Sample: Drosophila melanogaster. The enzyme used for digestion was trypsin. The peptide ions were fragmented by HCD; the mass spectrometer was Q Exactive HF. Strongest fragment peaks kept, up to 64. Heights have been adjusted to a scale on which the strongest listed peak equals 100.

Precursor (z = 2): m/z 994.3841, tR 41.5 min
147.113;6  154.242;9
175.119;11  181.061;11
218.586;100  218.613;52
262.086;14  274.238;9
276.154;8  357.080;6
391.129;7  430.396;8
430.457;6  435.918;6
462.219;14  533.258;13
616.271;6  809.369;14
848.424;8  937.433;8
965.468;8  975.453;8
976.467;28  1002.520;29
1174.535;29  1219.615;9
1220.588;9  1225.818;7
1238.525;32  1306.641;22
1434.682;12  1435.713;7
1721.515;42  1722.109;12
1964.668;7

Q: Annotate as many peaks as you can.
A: 147.113 [y1] | 262.086 [b2] | 276.154 [y2] | 391.129 [b3] | 462.219 [y4] | 533.258 [y5] | 809.369 [y7] | 937.433 [y8] | 1174.535 [y11-CH4SO] | 1238.525 [y11]

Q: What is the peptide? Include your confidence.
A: NM[Oxidation]EEDDPM[Oxidation]GQFEAGEEK, very high, 99%